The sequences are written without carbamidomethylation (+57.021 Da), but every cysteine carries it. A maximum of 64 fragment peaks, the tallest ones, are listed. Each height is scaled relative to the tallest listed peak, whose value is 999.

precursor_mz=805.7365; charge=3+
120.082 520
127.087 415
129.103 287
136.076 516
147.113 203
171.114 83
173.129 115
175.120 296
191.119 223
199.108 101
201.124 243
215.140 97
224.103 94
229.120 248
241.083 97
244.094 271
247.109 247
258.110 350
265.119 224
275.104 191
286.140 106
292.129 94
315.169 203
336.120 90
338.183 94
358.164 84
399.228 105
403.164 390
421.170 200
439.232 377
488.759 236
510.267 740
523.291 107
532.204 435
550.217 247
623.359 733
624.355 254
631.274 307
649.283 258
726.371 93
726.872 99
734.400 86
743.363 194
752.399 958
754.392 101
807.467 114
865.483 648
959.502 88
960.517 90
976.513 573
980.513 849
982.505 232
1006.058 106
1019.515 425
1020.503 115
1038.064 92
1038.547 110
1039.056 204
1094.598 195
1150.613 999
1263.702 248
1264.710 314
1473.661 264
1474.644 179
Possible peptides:
  EYQEVMNSK[Carbamyl]LGLDIEIATYR	near certain, 99%
Calculated mass: 2414.1788 Da; Explained intensity: 60%; Cleavages seen: 13 of 19; Neutral mass: 2414.188 Da; Order not fixed by the main ion series: E1-Q3, M6-K9, G11-L12
Ion assignments: {"y10": 1150.613, "y6": 752.399, "y8": 980.513, "y4": 510.267, "y5": 623.359, "y7": 865.483, "imm. Y": 136.076, "b4-H2O": 532.204, "b3-H2O": 403.164, "y3": 439.232, "QE internal": 258.110, "y11 isotope": 1264.710, "b5-H2O": 631.274, "y1": 175.120, "b5": 649.283, "EV internal": 229.120, "y11": 1263.702, "b4": 550.217, "EV-CO internal": 201.124, "a2": 265.119, "b3": 421.170, "b2-H2O": 275.104, "GLD internal": 286.140, "LGLD internal": 399.228, "YQ internal": 292.129, "y2": 338.183, "DIE internal": 358.164, "LG internal": 171.114}

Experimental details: Material from Homo sapiens was analysed. Peptides were produced with trypsin as the protease. Fragmentation method: HCD.